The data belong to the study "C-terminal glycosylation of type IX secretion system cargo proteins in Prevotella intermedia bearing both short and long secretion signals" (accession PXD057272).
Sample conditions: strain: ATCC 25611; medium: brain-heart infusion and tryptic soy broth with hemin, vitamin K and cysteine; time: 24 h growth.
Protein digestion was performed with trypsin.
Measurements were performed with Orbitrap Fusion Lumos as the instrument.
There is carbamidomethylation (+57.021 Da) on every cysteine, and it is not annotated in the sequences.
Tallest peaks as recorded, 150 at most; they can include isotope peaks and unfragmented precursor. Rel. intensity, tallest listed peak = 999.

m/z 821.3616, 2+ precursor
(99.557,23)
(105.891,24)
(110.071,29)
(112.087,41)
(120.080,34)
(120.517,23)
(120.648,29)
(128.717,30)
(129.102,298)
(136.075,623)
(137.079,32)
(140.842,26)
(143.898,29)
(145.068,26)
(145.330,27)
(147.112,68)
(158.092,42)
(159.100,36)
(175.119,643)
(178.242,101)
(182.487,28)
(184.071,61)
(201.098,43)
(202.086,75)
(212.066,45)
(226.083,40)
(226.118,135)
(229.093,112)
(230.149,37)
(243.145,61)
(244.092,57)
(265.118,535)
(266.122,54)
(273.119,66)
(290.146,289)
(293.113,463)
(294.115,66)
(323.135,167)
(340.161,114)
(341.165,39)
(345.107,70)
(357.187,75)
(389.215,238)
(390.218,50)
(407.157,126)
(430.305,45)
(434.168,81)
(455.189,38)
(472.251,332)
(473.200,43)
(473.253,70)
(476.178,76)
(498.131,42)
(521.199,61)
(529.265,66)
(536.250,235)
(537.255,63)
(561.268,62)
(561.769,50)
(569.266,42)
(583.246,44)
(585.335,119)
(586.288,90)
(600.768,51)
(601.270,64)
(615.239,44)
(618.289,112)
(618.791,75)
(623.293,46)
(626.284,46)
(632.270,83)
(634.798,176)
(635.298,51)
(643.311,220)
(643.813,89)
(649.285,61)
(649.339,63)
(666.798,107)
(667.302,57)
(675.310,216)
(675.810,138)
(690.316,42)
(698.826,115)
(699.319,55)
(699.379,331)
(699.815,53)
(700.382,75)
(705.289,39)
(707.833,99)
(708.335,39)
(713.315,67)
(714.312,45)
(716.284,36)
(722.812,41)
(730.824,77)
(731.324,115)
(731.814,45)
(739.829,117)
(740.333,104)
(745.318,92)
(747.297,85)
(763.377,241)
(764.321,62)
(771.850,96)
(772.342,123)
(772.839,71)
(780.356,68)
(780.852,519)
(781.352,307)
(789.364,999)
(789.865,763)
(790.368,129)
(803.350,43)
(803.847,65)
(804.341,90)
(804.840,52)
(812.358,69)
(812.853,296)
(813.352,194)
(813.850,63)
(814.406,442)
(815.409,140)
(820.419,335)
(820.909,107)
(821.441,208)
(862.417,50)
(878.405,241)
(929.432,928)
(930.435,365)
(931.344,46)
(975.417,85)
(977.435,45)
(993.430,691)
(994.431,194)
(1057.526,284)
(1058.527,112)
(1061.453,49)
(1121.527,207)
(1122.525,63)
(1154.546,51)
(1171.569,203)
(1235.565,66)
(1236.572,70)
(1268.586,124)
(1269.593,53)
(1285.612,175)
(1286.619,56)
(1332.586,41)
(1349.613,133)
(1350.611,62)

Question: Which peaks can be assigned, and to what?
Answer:
y1 +R: 175.119
y2 +D: 290.146
y3 +V: 389.215
y4 +M(ox): 536.250
y5 +I: 649.339
y6 +N: 763.377
y7 +D: 878.405
y8 +D: 993.430
y9 +K: 1121.527
y9^2: 561.268
y10 +N: 1235.565
y10^2: 618.289
y11 +N: 1349.613
y11^2: 675.310
y12^2 +E: 739.829
b2 +YE: 293.113
b3 +N: 407.157
b4 +N: 521.199
b6 +KD: 764.321
y1-17: 158.092
y2-17: 273.119
y4-64: 472.251
y5-64: 585.335
y6-64: 699.379
y7-64: 814.406
y8-64: 929.432
y8-18: 975.417
y9-64: 1057.526
y9-64^2: 529.265
y10-64: 1171.569
y10-64^2: 586.288
y11-64: 1285.612
y11-17: 1332.586
y11-64^2: 643.311
y11-17^2: 666.798
y12-64^2: 707.833
y12-18^2: 730.824
y12-17^2: 731.324
b5-17: 632.270
b6-17: 747.297
a2: 265.118
p-64^2: 789.364
p-18^2: 812.358
p-17^2: 812.853
int NN-28: 201.098
int EN-18: 226.083
int NN: 229.093
int NK: 243.145
int EN: 244.092
int DDN: 345.107
int NNK: 357.187
int NKDD: 473.200
immonium R-17: 112.087
immonium Y: 136.075
immonium Y iso1: 137.079
a2 iso1: 266.122
b2 iso1: 294.115
y3 iso1: 390.218
y4-64 iso1: 473.253
y4 iso1: 537.255
y9^2 iso1: 561.769
y10^2 iso1: 618.791
y11-64^2 iso1: 643.813
y11-17^2 iso1: 667.302
y11^2 iso1: 675.810
y6-64 iso1: 700.382
y12-64^2 iso1: 708.335
y12^2 iso1: 740.333
p-64^2 iso1: 789.865
p-64^2 iso2: 790.368
p-17^2 iso1: 813.352
p-17^2 iso2: 813.850
y7-64 iso1: 815.409
y8-64 iso1: 930.435
y8 iso1: 994.431
y9-64 iso1: 1058.527
y9 iso1: 1122.525
y10 iso1: 1236.572
y11-64 iso1: 1286.619
y11 iso1: 1350.611

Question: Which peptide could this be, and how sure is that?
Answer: YENNKDDNIM(ox)VDR
Probability: 0.99

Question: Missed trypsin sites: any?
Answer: The sequence shows 1: after K5.